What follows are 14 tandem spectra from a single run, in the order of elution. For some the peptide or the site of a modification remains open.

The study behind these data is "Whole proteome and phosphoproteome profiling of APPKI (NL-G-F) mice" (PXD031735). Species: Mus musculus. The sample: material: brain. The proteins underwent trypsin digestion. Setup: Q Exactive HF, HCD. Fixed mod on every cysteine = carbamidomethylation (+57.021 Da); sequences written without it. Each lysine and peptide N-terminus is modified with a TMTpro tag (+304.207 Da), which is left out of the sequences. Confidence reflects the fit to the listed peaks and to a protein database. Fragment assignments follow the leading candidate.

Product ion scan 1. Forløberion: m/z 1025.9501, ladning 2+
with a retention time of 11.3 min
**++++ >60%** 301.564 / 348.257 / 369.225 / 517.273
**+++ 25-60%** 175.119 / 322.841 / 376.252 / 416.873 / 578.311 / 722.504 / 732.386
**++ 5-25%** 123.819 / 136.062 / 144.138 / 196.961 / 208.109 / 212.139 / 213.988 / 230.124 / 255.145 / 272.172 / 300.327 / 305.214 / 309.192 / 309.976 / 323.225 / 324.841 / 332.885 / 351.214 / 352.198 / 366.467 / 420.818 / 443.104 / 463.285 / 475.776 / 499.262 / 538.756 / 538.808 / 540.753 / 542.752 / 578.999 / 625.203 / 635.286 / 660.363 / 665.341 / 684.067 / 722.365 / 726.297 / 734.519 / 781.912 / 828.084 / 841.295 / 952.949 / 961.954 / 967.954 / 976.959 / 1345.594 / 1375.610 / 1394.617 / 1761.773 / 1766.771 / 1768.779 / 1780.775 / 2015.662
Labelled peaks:
ion	m/z
y1	175.119
y2-NH3	255.145
y2	272.172
cleaved tag	305.214
a1	348.257
y3-H2O	351.214
y3-NH3	352.198
y3	369.225
b1	376.252
b2	463.285
b3	578.311
b4	665.341
b5	722.365
prec-H3PO4++	976.959
y15-H3PO4	1375.610
Interpretation: ASDSGPSSSSSSSSS(ph)PPR (prob. 45%) / ASDSGPSS(ph)SSSSSSSPPR (prob. 10%) / ASDSGPS(ph)SSSSSSSSPPR (prob. 10%) / ASDSGPSSS(ph)SSSSSSPPR (prob. 5%) / something unlisted (prob. 30%)
Neutral mass: 2049.886 Da

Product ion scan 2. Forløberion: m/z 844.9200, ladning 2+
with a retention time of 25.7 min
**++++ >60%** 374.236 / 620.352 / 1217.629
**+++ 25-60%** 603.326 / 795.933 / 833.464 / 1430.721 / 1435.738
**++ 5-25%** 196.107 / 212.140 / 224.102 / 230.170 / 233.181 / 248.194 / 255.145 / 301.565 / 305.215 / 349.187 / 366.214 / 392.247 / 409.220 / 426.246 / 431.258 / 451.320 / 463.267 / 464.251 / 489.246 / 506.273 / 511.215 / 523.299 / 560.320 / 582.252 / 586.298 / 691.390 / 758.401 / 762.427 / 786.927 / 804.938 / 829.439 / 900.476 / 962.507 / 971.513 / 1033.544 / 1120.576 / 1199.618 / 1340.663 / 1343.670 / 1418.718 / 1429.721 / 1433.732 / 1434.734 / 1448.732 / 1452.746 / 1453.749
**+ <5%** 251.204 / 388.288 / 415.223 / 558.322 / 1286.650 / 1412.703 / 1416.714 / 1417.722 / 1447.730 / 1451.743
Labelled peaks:
ion	m/z
y2-NH3	255.145
cleaved tag	305.215
internal-PPPG	349.187
y4-NH3	409.220
y4	426.246
y5-NH3	506.273
y5	523.299
b3-H3PO4	558.322
y6-NH3	603.326
y6	620.352
y7	691.390
b5-H3PO4	758.401
y8	762.427
prec-H3PO4++	795.933
b6-H3PO4	829.439
y9	833.464
b7-H3PO4	900.476
y10	962.507
b8-H3PO4	971.513
y11	1033.544
y12	1120.576
y13-H2O	1199.618
y13	1217.629
Interpretation: S(ph)PSAEAAAPPPGPR (prob. 99%)
Molecular formula: C64[13C]7H115N18[15N]2O25P
Species: Mus musculus
Neutral mass: 1687.825 Da

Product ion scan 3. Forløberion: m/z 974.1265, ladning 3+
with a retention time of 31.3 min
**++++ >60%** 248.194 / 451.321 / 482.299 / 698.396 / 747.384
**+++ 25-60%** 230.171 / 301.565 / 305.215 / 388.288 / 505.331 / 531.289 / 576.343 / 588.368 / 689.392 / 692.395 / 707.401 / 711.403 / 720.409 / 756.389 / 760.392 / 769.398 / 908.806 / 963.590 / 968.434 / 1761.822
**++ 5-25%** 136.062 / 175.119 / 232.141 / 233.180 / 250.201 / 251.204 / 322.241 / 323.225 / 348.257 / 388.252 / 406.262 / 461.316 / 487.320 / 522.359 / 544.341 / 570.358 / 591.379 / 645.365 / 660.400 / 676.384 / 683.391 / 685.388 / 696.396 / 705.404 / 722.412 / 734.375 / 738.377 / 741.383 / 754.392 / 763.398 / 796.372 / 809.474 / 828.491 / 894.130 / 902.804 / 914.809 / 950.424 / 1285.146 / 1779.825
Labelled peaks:
ion	m/z
y1	175.119
y2	232.141
cleaved tag	305.215
b1	461.316
y6++	482.299
y5	531.289
b2	576.343
b3-H3PO4	645.365
y6	963.590
Interpretation: RDS(ph)SESQLASTES(ph)DKPTTGR (prob. 15%) / RDS(ph)S(ph)ESQLASTESDKPTTGR (prob. 15%) / RDS(ph)SES(ph)QLASTESDKPTTGR (prob. 15%) / RDS(ph)SESQLAS(ph)TESDKPTTGR (prob. 10%) / something unlisted (prob. 45%)
Neutral mass: 2919.358 Da

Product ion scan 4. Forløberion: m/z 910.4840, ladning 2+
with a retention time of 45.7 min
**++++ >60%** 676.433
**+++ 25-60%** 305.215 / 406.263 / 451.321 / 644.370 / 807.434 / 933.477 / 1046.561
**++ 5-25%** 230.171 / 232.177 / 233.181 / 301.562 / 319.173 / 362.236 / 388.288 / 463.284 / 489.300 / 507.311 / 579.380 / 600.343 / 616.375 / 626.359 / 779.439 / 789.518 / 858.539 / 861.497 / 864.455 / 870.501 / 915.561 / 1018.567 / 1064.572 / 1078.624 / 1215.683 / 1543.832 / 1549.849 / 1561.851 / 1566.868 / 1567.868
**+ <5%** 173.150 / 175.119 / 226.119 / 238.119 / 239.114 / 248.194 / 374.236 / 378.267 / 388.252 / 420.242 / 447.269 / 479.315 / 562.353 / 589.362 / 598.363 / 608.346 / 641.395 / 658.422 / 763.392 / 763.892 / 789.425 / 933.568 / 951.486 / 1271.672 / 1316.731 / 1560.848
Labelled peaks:
ion	m/z
internal-PQ	226.119
internal-TH	239.114
cleaved tag	305.215
a1	378.267
b1	406.263
y1	451.321
a2	479.315
b2-H2O	489.300
b2	507.311
y2-NH3	562.353
y2	579.380
y8-H3PO4++	608.346
a3	616.375
b3-H2O	626.359
b3	644.370
y3-H2O	658.422
y3	676.433
a4	779.439
b4-H2O	789.425
y4	789.518
b4	807.434
y5-H3PO4	858.539
prec-H3PO4++	861.497
b5	864.455
y6-H3PO4	915.561
b6-H3PO4	933.477
b7-H3PO4	1046.561
y7-H3PO4	1078.624
y8-H3PO4	1215.683
b9-H3PO4	1271.672
y9-H3PO4	1316.731
Interpretation: TTHYGS(ph)LPQK (prob. 99%)
Molecular formula: C66[13C]14H129N16[15N]4O25P
Species: Mus musculus
Neutral mass: 1818.953 Da

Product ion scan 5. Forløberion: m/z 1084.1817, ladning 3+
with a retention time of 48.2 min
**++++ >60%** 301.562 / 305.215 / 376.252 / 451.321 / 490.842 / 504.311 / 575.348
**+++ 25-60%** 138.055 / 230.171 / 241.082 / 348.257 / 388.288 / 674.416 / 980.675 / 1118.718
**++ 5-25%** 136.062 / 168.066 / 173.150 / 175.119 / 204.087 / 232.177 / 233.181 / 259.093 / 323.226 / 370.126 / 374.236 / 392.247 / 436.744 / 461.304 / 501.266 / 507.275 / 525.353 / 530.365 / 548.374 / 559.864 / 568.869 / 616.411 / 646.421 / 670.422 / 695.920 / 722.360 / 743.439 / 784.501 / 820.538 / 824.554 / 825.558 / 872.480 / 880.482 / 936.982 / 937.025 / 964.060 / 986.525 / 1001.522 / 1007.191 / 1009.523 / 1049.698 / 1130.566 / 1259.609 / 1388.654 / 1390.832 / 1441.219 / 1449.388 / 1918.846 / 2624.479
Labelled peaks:
ion	m/z
internal-EE-H2O	241.082
internal-EE	259.093
cleaved tag	305.215
a1	348.257
b1	376.252
y1	451.321
y3++	490.842
b2	504.311
y4-H3PO4++	525.353
internal-PK	530.365
y5-H3PO4++	568.869
b3	575.348
a4	646.421
b4	674.416
b5-H3PO4	743.439
b6-H3PO4	872.480
y3	980.675
b7-H3PO4	1001.522
y4-H3PO4	1049.698
b8-H3PO4	1130.566
b9-H3PO4	1259.609
b10-H3PO4	1388.654
b15-H3PO4	1918.846
Interpretation: AQAVS(ph)EEEEEEEGQSSS(ph)PKK (prob. 99%)
Molecular formula: C111[13C]21H217N27[15N]6O56P2
Species: Mus musculus
Neutral mass: 3249.523 Da

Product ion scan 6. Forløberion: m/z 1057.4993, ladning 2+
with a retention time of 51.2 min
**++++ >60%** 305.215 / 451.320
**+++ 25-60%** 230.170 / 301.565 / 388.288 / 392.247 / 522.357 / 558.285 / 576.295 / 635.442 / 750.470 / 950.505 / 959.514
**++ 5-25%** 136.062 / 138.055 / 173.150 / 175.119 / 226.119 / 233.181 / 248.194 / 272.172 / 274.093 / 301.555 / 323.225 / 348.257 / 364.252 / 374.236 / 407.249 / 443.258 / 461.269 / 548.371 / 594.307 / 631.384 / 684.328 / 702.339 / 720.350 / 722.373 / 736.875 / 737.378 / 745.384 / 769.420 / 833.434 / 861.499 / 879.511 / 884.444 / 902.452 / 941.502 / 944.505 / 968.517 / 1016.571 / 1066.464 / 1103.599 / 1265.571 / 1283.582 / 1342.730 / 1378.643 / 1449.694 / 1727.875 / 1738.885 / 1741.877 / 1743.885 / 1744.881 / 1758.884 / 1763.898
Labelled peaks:
ion	m/z
cleaved tag	305.215
a1	364.252
b1	392.247
y1	451.320
b2-H2O	461.269
y2	522.357
b3-H2O	576.295
b3	594.307
y3	635.442
b5-H3PO4	720.350
y4	750.470
b6-H3PO4	833.434
y5-H2O	861.499
y5	879.511
y6	1016.571
Interpretation: SSDGS(ph)LS(ph)HEDLAK (prob. 45%) / SS(ph)DGSLS(ph)HEDLAK (prob. 40%) / something unlisted (prob. 15%)
Species: Mus musculus
Neutral mass: 2112.984 Da

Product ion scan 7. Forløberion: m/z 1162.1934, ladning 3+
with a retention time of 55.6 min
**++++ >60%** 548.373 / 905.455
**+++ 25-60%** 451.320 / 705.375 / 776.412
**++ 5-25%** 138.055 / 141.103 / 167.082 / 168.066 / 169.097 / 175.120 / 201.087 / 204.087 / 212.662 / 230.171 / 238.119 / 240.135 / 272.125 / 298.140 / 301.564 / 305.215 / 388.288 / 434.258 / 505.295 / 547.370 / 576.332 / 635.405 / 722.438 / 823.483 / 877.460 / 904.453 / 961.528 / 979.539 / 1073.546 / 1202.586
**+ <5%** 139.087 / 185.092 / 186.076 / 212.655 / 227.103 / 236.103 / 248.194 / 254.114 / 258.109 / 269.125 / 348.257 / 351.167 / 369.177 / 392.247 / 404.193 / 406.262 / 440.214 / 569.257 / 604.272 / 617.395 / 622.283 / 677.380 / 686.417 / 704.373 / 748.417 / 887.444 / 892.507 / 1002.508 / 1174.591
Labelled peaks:
ion	m/z
internal-PA-CO	141.103
internal-PS-H2O	167.082
internal-PA	169.097
internal-PS	185.092
internal-AE	201.087
internal-EP	227.103
internal-PAA	240.135
internal-AAE-H2O	254.114
internal-AEG	258.109
internal-AAE	272.125
internal-AEP	298.140
cleaved tag	305.215
internal-AEPA	369.177
a1	406.262
b1	434.258
internal-PAAEA	440.214
y1	451.320
b2	505.295
y2	548.373
internal-PAAEAE	569.257
b3	576.332
y3-H2O	617.395
y3	635.405
a4	677.380
b4	705.375
y4	722.438
a5	748.417
b5	776.412
y5	823.483
a6	877.460
b6-H2O	887.444
y6-H3PO4	892.507
b6	905.455
y7-H3PO4	979.539
b7	1002.508
b8	1073.546
a9	1174.591
b9	1202.586
Interpretation: EAAEAEPAEPSS(ph)PAAEAEGASASS(ph)TSSPK (prob. 45%) / EAAEAEPAEPSS(ph)PAAEAEGASAS(ph)STSSPK (prob. 15%) / EAAEAEPAEPSSPAAEAEGAS(ph)ASS(ph)TSSPK (prob. 10%) / EAAEAEPAEPS(ph)SPAAEAEGASASS(ph)TSSPK (prob. 10%) / something unlisted (prob. 20%)
Species: Mus musculus
Neutral mass: 3483.558 Da

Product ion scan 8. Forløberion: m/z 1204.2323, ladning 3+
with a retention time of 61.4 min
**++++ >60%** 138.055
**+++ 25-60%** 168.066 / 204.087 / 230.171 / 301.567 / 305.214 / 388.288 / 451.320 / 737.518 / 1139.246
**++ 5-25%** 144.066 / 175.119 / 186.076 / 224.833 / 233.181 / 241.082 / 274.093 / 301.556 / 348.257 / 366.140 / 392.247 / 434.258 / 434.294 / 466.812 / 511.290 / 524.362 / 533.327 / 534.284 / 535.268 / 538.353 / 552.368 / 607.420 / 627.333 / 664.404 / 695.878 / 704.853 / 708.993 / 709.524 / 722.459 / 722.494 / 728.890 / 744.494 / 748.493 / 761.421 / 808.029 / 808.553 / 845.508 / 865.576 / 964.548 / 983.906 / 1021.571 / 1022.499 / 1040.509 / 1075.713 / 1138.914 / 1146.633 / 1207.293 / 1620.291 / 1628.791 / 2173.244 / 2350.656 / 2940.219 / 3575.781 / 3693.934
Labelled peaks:
ion	m/z
cleaved tag	305.214
y1-NH3	434.294
y1	451.320
y8++	511.290
y2	607.420
y11++	704.853
a1	709.524
b1	737.518
b2	808.553
b3	865.576
y7	964.548
y8	1021.571
b5	1075.713
Interpretation: KAGPLGGS(ph)SY(ph)EEEEEEEGGGGGERK (prob. 30%) / KAGPLGGS(ph)S(ph)YEEEEEEEGGGGGERK (prob. 30%) / KAGPLGGSS(ph)Y(ph)EEEEEEEGGGGGERK (prob. 25%)
Species: Mus musculus
Neutral mass: 3609.675 Da

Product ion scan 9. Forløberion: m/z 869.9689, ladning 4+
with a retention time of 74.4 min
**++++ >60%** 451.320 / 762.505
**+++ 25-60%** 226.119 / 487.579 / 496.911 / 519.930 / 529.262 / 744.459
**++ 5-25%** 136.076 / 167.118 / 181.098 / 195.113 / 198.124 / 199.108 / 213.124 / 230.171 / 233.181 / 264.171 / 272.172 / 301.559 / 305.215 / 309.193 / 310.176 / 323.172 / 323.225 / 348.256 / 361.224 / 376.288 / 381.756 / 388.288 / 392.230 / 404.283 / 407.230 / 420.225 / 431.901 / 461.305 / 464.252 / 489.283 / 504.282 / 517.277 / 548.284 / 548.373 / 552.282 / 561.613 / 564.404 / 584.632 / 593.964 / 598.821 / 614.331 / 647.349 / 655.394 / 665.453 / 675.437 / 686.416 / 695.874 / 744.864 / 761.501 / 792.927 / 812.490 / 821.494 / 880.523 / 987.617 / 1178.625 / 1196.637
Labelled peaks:
ion	m/z
internal-PP-CO	167.118
internal-PT-H2O	181.098
internal-PP	195.113
internal-PQ-CO	198.124
internal-PT	199.108
internal-PQ	226.119
cleaved tag	305.215
internal-PPQ	323.172
a1	376.288
y4++	381.756
b1	404.283
internal-PPPQ	420.225
y1	451.320
b10+++	496.911
internal-PPPPQ	517.277
b11+++	529.262
internal-PPQPQ	548.284
b12+++	561.613
y2	564.404
b13+++	593.964
b8-H3PO4++	598.821
internal-PPPPPQ	614.331
b9-H3PO4++	647.349
y9++	655.394
y3	665.453
b10-H3PO4++	695.874
b10++	744.864
y4	762.505
b12-H3PO4++	792.927
y6	987.617
b8-H3PO4	1196.637
Interpretation: VISHDRDS(ph)PPPPPPPPPPPQPQPTLK (prob. 65%) / VIS(ph)HDRDSPPPPPPPPPPPQPQPTLK (prob. 35%)
Species: Mus musculus
Neutral mass: 3475.846 Da

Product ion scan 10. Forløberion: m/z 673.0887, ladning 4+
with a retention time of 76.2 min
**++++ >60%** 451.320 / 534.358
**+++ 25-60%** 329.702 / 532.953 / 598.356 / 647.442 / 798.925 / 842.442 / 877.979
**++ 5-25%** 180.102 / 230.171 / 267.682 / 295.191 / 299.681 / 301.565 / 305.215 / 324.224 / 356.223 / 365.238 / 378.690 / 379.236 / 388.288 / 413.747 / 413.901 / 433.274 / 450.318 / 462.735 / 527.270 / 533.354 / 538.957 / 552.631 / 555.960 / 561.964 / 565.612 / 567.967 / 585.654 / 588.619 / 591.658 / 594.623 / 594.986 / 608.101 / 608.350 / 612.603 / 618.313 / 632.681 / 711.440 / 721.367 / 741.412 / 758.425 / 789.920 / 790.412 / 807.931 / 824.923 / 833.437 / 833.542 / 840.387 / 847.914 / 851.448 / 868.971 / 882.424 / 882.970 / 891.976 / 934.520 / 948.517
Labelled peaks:
ion	m/z
y2-CH4SO++	267.682
b2++	295.191
y2++	299.681
cleaved tag	305.215
y3-CH4SO++	324.224
b3-H3PO4++	329.702
y3++	356.223
b3++	378.690
b4-H3PO4++	379.236
b1	433.274
y1	451.320
b5-H3PO4++	462.735
y2-CH4SO	534.358
y2	598.356
y3-CH4SO	647.442
y3	711.440
y5-CH4SO	833.542
b11-H3PO4++	847.914
y12-H3PO4++	868.971
Interpretation: QRS(ph)VS(ph)QERLEDSVLM(ox)K (prob. 90%) / QRS(ph)VSQERLEDS(ph)VLM(ox)K (prob. 5%)
Molecular formula: C94[13C]14H189N27[15N]4O41P2S
Species: Mus musculus
Neutral mass: 2688.326 Da

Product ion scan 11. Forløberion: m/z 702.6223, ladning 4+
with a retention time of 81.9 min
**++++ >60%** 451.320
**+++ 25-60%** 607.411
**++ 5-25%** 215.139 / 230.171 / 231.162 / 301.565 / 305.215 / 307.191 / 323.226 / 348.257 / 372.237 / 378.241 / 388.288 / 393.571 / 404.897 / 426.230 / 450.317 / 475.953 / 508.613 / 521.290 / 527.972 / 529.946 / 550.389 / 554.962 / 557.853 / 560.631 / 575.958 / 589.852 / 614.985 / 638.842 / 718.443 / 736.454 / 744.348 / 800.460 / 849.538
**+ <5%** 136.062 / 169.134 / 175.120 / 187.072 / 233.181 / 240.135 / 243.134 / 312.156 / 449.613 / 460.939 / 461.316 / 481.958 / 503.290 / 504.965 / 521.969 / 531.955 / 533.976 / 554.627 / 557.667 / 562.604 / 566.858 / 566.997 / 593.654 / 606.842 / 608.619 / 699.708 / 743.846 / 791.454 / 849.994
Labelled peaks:
ion	m/z
b1++	231.162
cleaved tag	305.215
internal-PVD	312.156
y1	451.320
b1	461.316
y2	550.389
b8+++	562.604
y3	607.411
b5-H3PO4++	638.842
y4-H2O	718.443
y4	736.454
y5	849.538
Interpretation: RM(ox)S(ph)KS(ph)PVDSSVLEGVK (prob. 85%) / something unlisted (prob. 15%)
Molecular formula: C96[13C]21H204N24[15N]6O41P2S
Species: Mus musculus
Neutral mass: 2806.460 Da

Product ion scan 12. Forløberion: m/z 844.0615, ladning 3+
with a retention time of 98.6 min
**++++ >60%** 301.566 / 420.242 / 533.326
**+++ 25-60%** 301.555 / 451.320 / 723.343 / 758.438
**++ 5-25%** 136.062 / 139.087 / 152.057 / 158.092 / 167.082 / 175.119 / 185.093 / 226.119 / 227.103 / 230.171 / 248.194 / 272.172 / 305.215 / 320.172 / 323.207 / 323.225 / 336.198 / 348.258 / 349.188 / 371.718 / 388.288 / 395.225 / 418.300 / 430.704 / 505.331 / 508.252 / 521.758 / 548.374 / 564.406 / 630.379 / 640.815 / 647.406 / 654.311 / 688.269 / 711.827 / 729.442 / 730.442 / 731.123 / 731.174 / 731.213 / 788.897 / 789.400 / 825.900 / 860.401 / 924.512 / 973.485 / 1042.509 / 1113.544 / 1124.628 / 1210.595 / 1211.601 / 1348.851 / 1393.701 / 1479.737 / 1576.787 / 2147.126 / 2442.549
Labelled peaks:
ion	m/z
y1-NH3	158.092
internal-PS-H2O	167.082
y1	175.119
internal-PS	185.093
y3++	226.119
cleaved tag	305.215
b1	420.242
y7++	430.704
a2	505.331
y4	508.252
y9-H3PO4++	521.758
b2	533.326
b3	630.379
y6	723.343
a4	730.442
b4	758.438
y7	860.401
b6-H2O	924.512
y8	973.485
y9-H3PO4	1042.509
y10-H3PO4	1113.544
b8-H3PO4	1124.628
y11-H3PO4	1210.595
y11-H3PO4 M+1	1211.601
Interpretation: DLPQPSLS(ph)PAS(ph)LHSQGFER (prob. 70%) / DLPQPS(ph)LSPAS(ph)LHSQGFER (prob. 25%)
Species: Mus musculus
Neutral mass: 2529.163 Da

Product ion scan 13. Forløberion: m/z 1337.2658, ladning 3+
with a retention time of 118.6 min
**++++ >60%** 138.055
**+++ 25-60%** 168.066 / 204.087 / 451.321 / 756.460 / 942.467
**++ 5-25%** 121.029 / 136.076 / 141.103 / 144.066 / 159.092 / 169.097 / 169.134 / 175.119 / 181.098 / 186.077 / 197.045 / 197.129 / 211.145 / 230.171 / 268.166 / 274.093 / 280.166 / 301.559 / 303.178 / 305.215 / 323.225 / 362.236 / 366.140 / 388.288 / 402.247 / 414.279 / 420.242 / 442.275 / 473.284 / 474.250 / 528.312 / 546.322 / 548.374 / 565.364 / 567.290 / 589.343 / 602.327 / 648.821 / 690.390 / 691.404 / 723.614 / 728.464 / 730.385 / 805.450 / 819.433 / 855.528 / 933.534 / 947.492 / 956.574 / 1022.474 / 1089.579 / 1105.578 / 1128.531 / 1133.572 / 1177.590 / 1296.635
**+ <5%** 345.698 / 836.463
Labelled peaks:
ion	m/z
imm(Y)	136.076
imm(W)	159.092
cleaved tag	305.215
b3++	345.698
a1	414.279
b1	442.275
y1	451.321
b5++	474.250
y3	565.364
b6++	567.290
b2	589.343
b7++	648.821
b3	690.390
y5-H3PO4	691.404
y7-H3PO4	805.450
b4	819.433
b5	947.492
a6	1105.578
b6	1133.572
y13-H3PO4	1177.590
b7	1296.635
Interpretation: HFTEQWYPVTLPTGSGGSGGM(ox)GS(ph)GGGGGSGGGS(ph)GGK (prob. 25%) / HFTEQWYPVTLPTGSGGS(ph)GGM(ox)GSGGGGGSGGGS(ph)GGK (prob. 20%) / HFTEQWYPVTLPTGS(ph)GGSGGM(ox)GSGGGGGSGGGS(ph)GGK (prob. 20%) / HFTEQWYPVT(ph)LPTGSGGSGGM(ox)GSGGGGGSGGGS(ph)GGK (prob. 10%) / something unlisted (prob. 25%)
Neutral mass: 4008.776 Da

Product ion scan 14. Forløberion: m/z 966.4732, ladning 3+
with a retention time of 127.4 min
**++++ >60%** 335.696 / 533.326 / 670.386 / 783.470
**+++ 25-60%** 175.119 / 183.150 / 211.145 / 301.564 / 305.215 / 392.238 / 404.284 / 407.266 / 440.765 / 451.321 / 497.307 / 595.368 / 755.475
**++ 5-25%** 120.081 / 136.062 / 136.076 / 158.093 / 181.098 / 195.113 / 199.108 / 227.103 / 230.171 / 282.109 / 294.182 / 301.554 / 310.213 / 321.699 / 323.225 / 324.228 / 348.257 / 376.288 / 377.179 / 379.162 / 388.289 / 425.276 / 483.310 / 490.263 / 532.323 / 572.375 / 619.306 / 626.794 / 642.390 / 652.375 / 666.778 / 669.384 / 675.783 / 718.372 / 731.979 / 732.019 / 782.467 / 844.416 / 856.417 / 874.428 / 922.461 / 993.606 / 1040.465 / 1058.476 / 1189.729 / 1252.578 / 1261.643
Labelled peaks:
ion	m/z
y1-NH3	158.093
y1	175.119
internal-LP-CO	183.150
internal-PP	195.113
internal-EP-CO	199.108
internal-LP	211.145
internal-EP	227.103
cleaved tag	305.215
internal-LPL	324.228
b3++	335.696
a1	376.288
y3	377.179
b4++	392.238
b1	404.284
b5++	440.765
y4	490.263
b6++	497.307
b2	533.326
b8-H3PO4++	595.368
y5	619.306
a3	642.390
b3-H2O	652.375
b3	670.386
y12-H2O++	675.783
y6	718.372
a4	755.475
b4	783.470
y8-H3PO4	874.428
b6	993.606
b8-H3PO4	1189.729
Interpretation: VEHLPLLT(ph)IEPPSDSS(ph)VELSDR (prob. 45%) / VEHLPLLT(ph)IEPPSDS(ph)SVELSDR (prob. 40%) / VEHLPLLTIEPPS(ph)DSS(ph)VELSDR (prob. 5%)
Species: Mus musculus
Neutral mass: 2896.398 Da